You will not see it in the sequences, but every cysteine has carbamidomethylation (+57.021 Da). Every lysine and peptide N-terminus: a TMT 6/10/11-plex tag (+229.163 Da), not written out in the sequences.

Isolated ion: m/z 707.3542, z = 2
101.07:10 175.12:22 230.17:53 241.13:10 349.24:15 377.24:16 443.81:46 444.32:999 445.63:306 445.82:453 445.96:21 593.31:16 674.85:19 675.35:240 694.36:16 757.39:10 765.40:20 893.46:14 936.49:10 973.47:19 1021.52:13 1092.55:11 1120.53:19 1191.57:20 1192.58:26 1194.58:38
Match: FSETAQQAM(+15.99)R
Certainty: high
Modified residues: oxidation on M9
Molecular formula: C56[13C]4H97N16[15N]O20S
Calculated mass: 1412.6921 Da
Error: +1.2 ppm
Share of listed intensity explained: 19%
Bonds covered: 8 of 9
Species: Rattus norvegicus
Measured neutral mass: 1412.694 Da
Order not fixed by the main ion series: S2-E3
Ions assigned:
y1+	175.12
b1+	377.24
b3+	593.31
b4+	694.36
b5+	765.40
b6+	893.46
b7+	1021.52
b8+	1092.55
y7-CH4SO+	757.39
y9-CH4SO+	973.47
a1+	349.24
precursor-CH4SO++	675.35
imm. Q	101.07
intact tag	230.17

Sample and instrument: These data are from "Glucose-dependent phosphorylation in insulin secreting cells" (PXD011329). The sample was sourced from Rattus norvegicus. Sample details: strain: INS-1E; material: cell lysate; medium: Krebs-Ringer bicarbonate HEPES buffer; multiplexed conditions: high glucose 16.7 mM and low glucose 2.5 mM at 5, 30 and 60 min. Protein digestion was performed with trypsin. Data acquired on LTQ Orbitrap Elite.